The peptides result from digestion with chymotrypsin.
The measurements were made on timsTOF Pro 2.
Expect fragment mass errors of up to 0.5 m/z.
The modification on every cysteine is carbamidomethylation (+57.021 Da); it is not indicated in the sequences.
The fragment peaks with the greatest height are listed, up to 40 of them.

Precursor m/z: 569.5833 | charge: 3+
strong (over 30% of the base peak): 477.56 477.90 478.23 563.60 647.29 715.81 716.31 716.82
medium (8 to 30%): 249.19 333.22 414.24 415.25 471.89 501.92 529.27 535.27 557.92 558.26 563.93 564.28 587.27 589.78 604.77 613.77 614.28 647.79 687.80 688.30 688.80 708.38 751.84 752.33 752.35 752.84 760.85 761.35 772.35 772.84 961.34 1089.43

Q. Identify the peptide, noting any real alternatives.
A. YLHDDREGEGSDKW
Assignment confidence: 0.99

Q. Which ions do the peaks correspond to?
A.
333.22 → y2
535.27 → y4
589.78 → y10(2+)
647.29 → y11(2+)
715.81 → y12(2+)
477.56 → y12(3+)
414.24 → b3
529.27 → b4
558.26 → b9(2+)
687.80 → b12(2+)
751.84 → b13(2+)
501.92 → b13(3+)
761.35 → y7-17
249.19 → a2
772.35 → y13(2+) or a6
563.60 → p-18(3+)
415.25 → b3 iso1

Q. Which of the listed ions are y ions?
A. y2, y4, y10, y11 and y12.

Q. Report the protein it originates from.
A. Thyroid hormone receptor-associated protein 3 (THRAP3, Q9Y2W1), residues 881 to 894.

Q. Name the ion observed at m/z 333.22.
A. Peak m/z 333.22 -> y2: the last 2 residues (KW), charge 1+.